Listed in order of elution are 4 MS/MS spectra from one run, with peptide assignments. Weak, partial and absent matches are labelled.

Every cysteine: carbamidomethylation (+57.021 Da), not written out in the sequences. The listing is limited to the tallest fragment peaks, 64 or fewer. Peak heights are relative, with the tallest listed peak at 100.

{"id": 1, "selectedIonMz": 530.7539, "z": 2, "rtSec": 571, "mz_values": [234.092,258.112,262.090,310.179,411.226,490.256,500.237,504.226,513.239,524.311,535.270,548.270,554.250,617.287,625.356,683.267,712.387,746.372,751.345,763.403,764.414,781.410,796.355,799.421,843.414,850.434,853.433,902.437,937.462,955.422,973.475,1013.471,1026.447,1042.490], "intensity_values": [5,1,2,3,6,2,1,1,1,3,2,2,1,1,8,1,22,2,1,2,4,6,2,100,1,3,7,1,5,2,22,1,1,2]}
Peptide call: not identified

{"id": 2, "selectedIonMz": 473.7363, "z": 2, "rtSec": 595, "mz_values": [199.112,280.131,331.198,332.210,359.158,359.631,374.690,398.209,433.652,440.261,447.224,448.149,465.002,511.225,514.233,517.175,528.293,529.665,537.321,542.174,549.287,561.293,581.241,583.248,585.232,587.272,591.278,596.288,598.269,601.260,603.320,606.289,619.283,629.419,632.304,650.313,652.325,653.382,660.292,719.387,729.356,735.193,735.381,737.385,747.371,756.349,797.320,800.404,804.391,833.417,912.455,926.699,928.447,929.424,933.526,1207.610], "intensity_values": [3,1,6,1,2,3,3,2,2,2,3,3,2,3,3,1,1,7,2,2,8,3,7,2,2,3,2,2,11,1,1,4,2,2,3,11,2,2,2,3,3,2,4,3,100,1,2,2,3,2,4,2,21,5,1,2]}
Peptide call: QAPTW[+31.9898]PSK (90%)
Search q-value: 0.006; Order not fixed by the main ion series: Q1-A2, P6-K8
Fragment assignments: y3 at 331.198, y5 at 650.313, y6 at 747.371, b4 at 398.209, y5-18 at 632.304, y6-18 at 729.356, y7-18 at 800.404, b3-17 at 280.131, b5-18 at 598.269, internal PTW[+31.9898]P at 514.233, internal PTW[+31.9898]PS at 601.260

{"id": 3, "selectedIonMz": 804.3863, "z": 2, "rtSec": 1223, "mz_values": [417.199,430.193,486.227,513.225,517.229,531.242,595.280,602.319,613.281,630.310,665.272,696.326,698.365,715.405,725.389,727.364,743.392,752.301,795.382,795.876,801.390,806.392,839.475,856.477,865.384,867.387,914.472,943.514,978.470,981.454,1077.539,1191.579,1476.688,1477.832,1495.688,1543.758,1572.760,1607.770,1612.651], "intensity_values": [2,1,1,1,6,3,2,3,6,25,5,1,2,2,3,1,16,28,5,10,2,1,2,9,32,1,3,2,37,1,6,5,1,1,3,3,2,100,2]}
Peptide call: ISDTNVILSM[+15.9949]DNNR (90%)
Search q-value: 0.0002; Termini: one end was not made by the enzyme; Order not fixed by the main ion series: I1-T4, M10-R14
Fragment assignments: y5 at 665.272, y6 at 752.301, y7 at 865.384, y8 at 978.470, y9 at 1077.539, y10 at 1191.579, b4 at 417.199, b5 at 531.242, b6 at 630.310, b7 at 743.392, b8 at 856.477, b9 at 943.514, y7-64 at 801.390, y8-64 at 914.472, y13-18 at 1476.688, b6-17 at 613.281, b7-18 at 725.389, a6 at 602.319, a7 at 715.405, precursor-18(2+) at 795.382, precursor-17(2+) at 795.876, precursor at 1607.770, internal DTNV at 430.193

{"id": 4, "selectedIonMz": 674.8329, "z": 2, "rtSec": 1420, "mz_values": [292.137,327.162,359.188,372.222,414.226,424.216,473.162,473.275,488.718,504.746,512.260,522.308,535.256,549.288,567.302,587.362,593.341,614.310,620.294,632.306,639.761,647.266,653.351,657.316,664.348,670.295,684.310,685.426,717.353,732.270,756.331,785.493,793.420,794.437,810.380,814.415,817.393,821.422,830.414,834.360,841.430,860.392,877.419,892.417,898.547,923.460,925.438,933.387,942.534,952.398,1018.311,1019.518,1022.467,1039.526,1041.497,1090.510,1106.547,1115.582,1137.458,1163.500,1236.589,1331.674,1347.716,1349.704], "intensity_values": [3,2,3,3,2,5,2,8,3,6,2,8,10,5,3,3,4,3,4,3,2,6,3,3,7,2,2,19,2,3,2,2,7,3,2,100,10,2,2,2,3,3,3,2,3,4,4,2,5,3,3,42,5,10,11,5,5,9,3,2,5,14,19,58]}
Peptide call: unknown

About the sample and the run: Proteolysis: trypsin. The spectra were recorded on timsTOF Pro.